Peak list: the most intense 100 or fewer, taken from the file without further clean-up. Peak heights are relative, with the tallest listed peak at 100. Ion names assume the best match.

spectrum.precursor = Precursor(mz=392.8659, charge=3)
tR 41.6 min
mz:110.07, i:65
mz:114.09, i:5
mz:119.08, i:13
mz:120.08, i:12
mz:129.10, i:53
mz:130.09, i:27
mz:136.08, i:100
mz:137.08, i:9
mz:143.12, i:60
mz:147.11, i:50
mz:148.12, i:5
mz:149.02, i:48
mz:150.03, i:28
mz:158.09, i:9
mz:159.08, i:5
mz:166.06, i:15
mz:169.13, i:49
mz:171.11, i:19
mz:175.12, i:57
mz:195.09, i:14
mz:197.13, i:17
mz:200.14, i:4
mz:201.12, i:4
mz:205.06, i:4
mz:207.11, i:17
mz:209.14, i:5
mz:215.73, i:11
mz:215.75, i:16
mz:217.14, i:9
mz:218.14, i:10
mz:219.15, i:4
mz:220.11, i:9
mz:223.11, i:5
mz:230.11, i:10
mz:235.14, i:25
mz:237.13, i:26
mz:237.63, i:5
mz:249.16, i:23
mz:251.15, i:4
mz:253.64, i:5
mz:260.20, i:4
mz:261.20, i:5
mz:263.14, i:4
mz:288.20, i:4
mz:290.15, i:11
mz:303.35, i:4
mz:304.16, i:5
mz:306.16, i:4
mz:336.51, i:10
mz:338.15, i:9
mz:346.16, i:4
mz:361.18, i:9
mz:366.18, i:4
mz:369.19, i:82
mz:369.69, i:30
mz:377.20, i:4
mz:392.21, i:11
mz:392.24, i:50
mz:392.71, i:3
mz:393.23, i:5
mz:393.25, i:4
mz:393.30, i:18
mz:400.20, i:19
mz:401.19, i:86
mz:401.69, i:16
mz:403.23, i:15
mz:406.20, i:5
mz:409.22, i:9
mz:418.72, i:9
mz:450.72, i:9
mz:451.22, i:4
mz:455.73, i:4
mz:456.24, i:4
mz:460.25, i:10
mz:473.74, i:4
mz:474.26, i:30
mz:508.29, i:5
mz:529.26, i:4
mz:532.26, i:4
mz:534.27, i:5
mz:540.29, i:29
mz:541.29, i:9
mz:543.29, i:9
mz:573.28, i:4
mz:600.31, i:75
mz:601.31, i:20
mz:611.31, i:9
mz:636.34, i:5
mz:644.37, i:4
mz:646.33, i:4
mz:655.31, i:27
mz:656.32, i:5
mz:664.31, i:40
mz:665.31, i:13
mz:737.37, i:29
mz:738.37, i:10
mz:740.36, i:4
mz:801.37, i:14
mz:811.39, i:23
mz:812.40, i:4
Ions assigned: 175.12 y1+, 304.16 y2+, 361.18 y3+, 460.25 y4+, 664.31 y6+, 801.37 y7+, 401.19 y7++, 450.72 y8++, 532.26 y9++, 158.09 y1-NH3+, 543.29 y5-CH4SO+, 600.31 y6-CH4SO+, 737.37 y7-CH4SO+, 369.19 y7-CH4SO++, 418.72 y8-CH4SO++, 249.16 a2+, 400.20 internal YVH, 110.07 immonium H, 136.08 immonium Y, 137.08 immonium Y iso1, 369.69 y7-CH4SO++ iso1, 401.69 y7++ iso1, 451.22 y8++ iso1, 601.31 y6-CH4SO+ iso1, 665.31 y6+ iso1, 738.37 y7-CH4SO+ iso1
Candidate: LYVHGM[Oxidation]VGER [99%]
Elemental formula: C51H81N15O15S
Theoretical neutral mass: 1175.5757 Da
Error: +0.1 ppm
Share of listed intensity explained: 44%
Cleavages seen: 8 of 9
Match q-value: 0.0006
Measured neutral mass: 1175.576 Da
Residues the ladder does not order: G5-M6

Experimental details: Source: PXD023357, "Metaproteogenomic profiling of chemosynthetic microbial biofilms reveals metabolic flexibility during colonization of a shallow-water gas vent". Sample conditions: organism: microbial mat metagenome (Epsilon- and Gammaproteobacteria); material: filamentous microbial biofilm; setting: shallow-water marine gas vent, about 3 m depth; extract: total protein, Laemmli buffer and urea, in-gel trypsin digest; method: label-free nanoLC-MS/MS, C18, Q Exactive HF, data-dependent acquisition. Proteins were digested with trypsin.